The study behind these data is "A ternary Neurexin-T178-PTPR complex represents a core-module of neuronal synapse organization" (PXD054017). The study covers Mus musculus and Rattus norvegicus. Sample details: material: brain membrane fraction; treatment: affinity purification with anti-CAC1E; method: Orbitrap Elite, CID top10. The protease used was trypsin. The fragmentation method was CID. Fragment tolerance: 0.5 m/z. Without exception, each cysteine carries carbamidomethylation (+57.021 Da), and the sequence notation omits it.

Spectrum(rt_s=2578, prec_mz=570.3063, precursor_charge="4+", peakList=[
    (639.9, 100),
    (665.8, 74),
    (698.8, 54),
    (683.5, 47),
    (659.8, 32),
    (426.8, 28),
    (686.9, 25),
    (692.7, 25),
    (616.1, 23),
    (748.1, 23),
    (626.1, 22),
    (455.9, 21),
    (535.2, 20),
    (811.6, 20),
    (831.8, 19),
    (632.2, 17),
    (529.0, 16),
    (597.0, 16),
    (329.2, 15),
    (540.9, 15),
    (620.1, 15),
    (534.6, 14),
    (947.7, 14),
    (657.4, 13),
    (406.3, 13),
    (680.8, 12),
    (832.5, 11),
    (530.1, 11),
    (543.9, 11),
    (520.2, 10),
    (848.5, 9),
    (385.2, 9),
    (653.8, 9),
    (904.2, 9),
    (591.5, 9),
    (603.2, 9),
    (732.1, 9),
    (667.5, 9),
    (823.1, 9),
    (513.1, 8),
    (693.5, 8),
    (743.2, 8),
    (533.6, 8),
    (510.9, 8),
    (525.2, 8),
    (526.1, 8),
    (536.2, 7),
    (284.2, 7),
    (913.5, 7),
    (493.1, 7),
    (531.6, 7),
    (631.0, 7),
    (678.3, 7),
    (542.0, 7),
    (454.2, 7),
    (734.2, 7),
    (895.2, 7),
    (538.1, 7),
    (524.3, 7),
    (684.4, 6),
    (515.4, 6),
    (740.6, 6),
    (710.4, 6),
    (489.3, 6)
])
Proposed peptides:
1. ALVTSGSPAESPLKEPGPAVQDK, 0.99
Mass error: +4.8 ppm
Matched intensity: 53%
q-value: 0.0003
From protein: Capping protein inhibiting regulator of actin like (Cracdl, E9Q3M9)
Protein positions: 724-746
Species: Mus musculus
Neutral mass: 2277.196 Da
Order taken from the database: A1-L2, G6-S7, P8-A9, L13-E15, P16-G17, P18-A19, V20-K23
Ions assigned: 284.2 b3 | 329.2 y6 2+ | 385.2 b4 | 406.3 y8 2+ | 454.2 b5-H2O | 489.3 y4 | 591.5 y11 2+ | 603.2 y18 3+ | 616.1 b7 | 632.2 y19 3+ | 639.9 y12 2+ | 657.4 y6 | 659.8 y20-H2O 3+ | 665.8 y20 3+ | 683.5 y13 2+ | 698.8 y21 3+ | 748.1 y14 2+ | 811.6 b17 2+ or y8 | 831.8 y16 2+ | 904.2 y18 2+ | 913.5 b10 | 947.7 y19 2+